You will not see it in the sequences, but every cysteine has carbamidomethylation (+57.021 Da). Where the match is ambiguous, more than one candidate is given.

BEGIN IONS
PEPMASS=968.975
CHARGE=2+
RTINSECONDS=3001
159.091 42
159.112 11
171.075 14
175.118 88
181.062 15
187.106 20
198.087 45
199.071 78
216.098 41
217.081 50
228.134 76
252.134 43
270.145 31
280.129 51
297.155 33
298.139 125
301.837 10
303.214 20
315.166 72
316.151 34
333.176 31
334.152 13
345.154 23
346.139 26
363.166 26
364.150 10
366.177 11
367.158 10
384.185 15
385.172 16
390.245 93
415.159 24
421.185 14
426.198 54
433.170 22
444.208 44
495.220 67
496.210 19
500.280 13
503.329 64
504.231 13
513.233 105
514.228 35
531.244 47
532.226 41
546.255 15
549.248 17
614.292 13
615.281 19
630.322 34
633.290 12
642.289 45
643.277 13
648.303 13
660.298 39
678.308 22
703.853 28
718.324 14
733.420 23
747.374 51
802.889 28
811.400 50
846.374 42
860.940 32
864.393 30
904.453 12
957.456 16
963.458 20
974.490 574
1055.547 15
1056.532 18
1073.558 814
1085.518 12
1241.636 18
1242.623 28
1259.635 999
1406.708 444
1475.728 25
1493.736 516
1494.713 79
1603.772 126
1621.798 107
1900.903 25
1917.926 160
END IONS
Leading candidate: ESVQSFWVN[Ammonia-loss]GSTEISKR
Match confidence: 70%
Other candidates: none
Peak labels: imm(W) = 159.091 | internal SV-CO = 159.112 | y1+ = 175.118 | internal SV = 187.106 | internal QS-H2O = 198.087 | b2-H2O+ = 199.071 | internal QS = 216.098 | b2+ = 217.081 | internal VQ = 228.134 | internal SVQ-H2O = 297.155 | b3-H2O+ = 298.139 | y2+ = 303.214 | internal SVQ = 315.166 | b3+ = 316.151 | internal FW = 334.152 | internal QSF-H2O = 345.154 | internal QSF = 363.166 | y3+ = 390.245 | internal SFW = 421.185 | b4-H2O+ = 426.198 | b4+ = 444.208 | y4+ = 503.329 | b5-H2O+ = 513.233 | b5+ = 531.244 | internal QSFW = 549.248 | y11++ = 630.322 | b6-H2O+ = 660.298 | b6+ = 678.308 | y12++ = 703.853 | y6+ = 733.420 | y13++ = 747.374 | y14-NH3++ = 802.889 | y14++ = 811.400 | b7-H2O+ = 846.374 | y15++ = 860.940 | b7+ = 864.393 | y16++ = 904.453 | y9-NH3+ = 957.456 | b8+ = 963.458 | y9+ = 974.490 | y10-H2O+ = 1055.547 | y10-NH3+ = 1056.532 | y10+ = 1073.558 | y11-H2O+ = 1241.636 | y11-NH3+ = 1242.623 | y11+ = 1259.635 | y12+ = 1406.708 | y13-H2O+ = 1475.728 | y13+ = 1493.736 | y14-H2O+ = 1603.772 | y14+ = 1621.798

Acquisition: The biological source of the sample is Sordaria macrospora. Sample details: strain: R19027 (wild type); genotype: wild type; genome: PRJNA391581; material: mycelium; time: 7 days; medium: BMM liquid medium; method: trypsin digestion, pH 8. The protein sample was treated with trypsin for digestion.